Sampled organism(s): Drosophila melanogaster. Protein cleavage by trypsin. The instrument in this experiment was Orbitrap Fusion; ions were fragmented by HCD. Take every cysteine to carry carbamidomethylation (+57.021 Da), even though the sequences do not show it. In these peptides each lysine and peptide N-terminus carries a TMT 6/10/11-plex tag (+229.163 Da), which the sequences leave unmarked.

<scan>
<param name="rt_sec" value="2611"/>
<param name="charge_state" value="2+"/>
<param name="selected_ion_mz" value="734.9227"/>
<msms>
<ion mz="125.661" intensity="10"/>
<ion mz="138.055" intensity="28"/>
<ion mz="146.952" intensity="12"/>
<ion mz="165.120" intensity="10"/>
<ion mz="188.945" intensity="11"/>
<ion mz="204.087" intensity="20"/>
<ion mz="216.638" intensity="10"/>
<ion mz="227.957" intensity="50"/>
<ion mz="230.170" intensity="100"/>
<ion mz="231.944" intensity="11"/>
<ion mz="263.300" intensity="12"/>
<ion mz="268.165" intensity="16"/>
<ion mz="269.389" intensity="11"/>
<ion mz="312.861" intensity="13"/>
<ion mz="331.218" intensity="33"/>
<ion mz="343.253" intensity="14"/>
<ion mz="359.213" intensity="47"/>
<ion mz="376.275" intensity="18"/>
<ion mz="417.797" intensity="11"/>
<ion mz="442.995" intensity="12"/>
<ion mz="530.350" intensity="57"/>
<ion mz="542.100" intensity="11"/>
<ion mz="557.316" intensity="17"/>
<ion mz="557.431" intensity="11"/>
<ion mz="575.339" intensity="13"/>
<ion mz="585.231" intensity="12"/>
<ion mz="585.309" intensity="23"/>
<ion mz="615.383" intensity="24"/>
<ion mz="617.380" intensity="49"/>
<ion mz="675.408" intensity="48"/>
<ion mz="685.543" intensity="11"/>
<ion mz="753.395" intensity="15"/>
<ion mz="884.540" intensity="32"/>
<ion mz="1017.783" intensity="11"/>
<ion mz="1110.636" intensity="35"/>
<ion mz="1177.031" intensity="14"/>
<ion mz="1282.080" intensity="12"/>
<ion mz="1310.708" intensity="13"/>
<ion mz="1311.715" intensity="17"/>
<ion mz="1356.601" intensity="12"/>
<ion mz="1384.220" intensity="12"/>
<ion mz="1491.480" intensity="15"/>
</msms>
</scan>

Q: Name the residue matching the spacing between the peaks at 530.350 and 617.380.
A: The peaks are 87.030 apart, matching serine (S) with residue mass 87.032.

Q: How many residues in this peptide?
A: 10 residues.

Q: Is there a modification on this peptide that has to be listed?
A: The answer is no.

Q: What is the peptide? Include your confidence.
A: EPEPAVSPGK
Chance of being right: 0.99
Competing matches: none

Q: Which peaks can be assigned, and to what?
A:
230.170 → cleaved tag
268.165 → internal PAV
331.218 → a1
359.213 → b1
376.275 → y1
530.350 → y3
557.316 → a3
585.309 → b3
617.380 → y4
753.395 → b5
884.540 → y7
1110.636 → y9

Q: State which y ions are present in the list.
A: y1, y3, y4, y7 and y9.

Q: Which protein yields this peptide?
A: DNA topoisomerase 1 (Top1, P30189), residues 403 to 412 (other genes whose proteins hold it: 1).